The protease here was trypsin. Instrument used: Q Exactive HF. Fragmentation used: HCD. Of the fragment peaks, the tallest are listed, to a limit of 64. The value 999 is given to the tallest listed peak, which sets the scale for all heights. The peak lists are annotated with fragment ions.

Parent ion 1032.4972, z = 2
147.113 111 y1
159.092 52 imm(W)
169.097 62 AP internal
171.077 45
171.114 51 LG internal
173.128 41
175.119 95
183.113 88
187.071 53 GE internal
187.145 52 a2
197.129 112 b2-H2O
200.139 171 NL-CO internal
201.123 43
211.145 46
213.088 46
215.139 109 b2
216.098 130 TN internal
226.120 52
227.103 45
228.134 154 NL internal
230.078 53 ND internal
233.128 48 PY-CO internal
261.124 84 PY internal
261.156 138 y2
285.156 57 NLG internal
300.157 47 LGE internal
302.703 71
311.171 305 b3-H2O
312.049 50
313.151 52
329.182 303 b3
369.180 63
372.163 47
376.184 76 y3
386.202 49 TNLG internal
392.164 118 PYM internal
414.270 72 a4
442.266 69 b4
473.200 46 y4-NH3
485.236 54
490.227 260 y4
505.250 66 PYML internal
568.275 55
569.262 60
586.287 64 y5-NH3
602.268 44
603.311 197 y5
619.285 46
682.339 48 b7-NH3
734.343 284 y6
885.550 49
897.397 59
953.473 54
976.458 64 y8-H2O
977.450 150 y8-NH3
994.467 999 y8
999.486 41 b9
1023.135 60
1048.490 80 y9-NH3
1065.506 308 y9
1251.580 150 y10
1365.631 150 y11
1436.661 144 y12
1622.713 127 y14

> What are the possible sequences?
ITNLGEANWAPYMLNDNK, 99%